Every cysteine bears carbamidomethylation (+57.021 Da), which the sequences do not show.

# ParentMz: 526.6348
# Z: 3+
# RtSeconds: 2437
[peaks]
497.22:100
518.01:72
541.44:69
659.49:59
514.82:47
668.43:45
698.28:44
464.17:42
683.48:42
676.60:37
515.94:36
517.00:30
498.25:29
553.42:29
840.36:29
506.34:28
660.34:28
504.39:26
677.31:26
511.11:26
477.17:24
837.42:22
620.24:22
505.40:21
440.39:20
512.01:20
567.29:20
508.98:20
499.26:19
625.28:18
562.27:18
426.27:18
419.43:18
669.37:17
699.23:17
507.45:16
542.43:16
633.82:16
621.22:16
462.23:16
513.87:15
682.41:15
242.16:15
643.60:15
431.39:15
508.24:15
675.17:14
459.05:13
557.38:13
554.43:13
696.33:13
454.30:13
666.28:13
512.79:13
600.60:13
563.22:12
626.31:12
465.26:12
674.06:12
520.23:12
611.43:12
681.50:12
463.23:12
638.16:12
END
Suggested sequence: VLWRGEVLQPQPR [90%]
Mass error: -0.8 ppm | Matched intensity: 23% | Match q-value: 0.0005 | Measured neutral mass: 1576.883 Da
Fragment ions:
mz,ion
497.22,y4
625.28,y5
837.42,y7
419.43,y7++
683.48,y11++
840.36,b7
477.17,b8++
541.44,b9++
498.25,y4 isotope

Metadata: This sample is of Mus musculus origin. Sample conditions: material: pulmonary artery smooth muscle cells; genotype: BMPR2 mutant, PERK conditional knockout; treatment: hypoxia. The proteins were cleaved with trypsin. Mass spectrometer used: Orbitrap Fusion ETD. MS2 resolution: low (0.5 m/z tolerance).